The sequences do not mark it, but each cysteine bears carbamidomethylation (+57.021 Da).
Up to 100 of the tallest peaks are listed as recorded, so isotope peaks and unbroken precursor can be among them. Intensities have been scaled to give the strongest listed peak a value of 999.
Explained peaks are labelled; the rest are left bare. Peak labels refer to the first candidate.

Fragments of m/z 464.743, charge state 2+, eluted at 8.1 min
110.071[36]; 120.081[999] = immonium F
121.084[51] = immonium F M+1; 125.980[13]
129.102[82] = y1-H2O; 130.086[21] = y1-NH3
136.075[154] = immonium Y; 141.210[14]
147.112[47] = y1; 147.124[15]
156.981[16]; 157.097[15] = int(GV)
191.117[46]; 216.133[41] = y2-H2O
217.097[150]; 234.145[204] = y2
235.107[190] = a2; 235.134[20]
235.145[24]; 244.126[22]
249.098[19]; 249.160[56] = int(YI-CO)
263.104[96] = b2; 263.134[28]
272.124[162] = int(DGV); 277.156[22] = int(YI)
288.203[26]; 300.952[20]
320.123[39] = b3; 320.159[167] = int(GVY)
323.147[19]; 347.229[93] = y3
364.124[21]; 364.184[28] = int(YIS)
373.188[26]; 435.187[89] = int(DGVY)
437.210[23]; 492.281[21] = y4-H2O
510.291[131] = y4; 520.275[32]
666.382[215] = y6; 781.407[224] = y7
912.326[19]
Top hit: FDGVYISK
Certainty: 99%
Modified residues: none; Explained intensity: 84%; Order taken from the database: none

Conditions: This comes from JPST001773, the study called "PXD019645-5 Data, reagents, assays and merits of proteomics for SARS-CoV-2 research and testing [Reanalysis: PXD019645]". Peptides were generated by digestion with trypsin. The instrument in this experiment was Orbitrap Fusion Lumos.